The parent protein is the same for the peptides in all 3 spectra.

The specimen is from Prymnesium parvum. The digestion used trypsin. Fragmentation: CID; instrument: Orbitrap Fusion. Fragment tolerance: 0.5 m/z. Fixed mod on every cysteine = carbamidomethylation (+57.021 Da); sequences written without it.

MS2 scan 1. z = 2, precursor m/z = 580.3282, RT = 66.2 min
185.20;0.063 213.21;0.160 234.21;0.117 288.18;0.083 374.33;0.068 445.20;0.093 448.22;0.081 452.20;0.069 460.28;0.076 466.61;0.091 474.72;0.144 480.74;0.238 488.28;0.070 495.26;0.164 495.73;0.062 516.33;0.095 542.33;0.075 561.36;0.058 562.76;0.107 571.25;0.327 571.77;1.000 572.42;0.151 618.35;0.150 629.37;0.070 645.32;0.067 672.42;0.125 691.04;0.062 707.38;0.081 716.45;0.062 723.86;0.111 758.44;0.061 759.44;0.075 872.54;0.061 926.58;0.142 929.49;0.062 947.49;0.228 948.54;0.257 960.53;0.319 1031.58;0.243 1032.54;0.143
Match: KAELEELLSK
Confidence in the match: 99%
Peak assignments: 234.21 [y2], 460.28 [y4], 480.74 [y8^2], 516.33 [y9^2], 571.77 [precursor-H2O^2], 672.42 [a6], 926.58 [b8], 960.53 [y8], 1031.58 [y9], 1032.54 [y9 isotope]

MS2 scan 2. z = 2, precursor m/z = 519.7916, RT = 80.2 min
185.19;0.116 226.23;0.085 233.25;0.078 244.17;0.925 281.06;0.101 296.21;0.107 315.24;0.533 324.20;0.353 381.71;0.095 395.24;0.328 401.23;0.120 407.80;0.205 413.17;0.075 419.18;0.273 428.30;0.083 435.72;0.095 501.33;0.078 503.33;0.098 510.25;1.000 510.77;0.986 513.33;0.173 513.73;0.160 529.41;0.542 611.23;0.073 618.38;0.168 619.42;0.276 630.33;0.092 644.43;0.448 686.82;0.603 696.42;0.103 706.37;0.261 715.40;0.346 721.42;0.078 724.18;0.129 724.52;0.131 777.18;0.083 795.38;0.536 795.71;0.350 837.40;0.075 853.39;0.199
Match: [-17.0265]-QLVADTIAPK
Confidence in the match: 99%
Peak assignments: 226.23 [y2-H2O], 244.17 [y2], 296.21 [a3], 315.24 [y3], 324.20 [b3], 395.24 [b4], 407.80 [y8^2], 428.30 [y4], 510.25 [b5], 510.77 [precursor-H2O^2], 529.41 [y5], 611.23 [b6], 644.43 [y6], 696.42 [a7], 706.37 [b7-H2O], 715.40 [y7], 724.52 [b7], 795.38 [b8]

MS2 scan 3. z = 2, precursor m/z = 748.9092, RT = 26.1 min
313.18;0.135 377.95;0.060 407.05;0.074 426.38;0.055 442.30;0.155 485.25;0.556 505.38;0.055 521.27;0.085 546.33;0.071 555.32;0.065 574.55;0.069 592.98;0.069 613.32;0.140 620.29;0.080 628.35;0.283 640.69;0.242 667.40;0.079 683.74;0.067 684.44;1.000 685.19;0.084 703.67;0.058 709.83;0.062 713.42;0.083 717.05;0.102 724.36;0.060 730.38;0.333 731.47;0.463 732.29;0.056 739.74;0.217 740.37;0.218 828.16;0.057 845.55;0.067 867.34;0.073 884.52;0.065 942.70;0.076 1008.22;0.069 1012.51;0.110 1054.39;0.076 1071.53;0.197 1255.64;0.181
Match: LQAIENSQKPVNR
Confidence in the match: 99%
Peak assignments: 313.18 [b3], 426.38 [b4], 485.25 [y4], 555.32 [b5], 592.98 [y10^2], 613.32 [y5], 628.35 [y11^2], 724.36 [y6-NH3], 739.74 [precursor-H2O^2], 867.34 [b8-NH3], 884.52 [b8], 1012.51 [b9], 1071.53 [y9], 1255.64 [y11]

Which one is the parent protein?
TauD/TfdA-like domain-containing protein (AB1Y20_019247, A0AB34JVA2).

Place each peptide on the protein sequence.
KAELEELLSK (113-122), QLVADTIAPK (269-278), LQAIENSQKPVNR (296-308).

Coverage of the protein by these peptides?
Sequence coverage: 33/431 residues, 8%.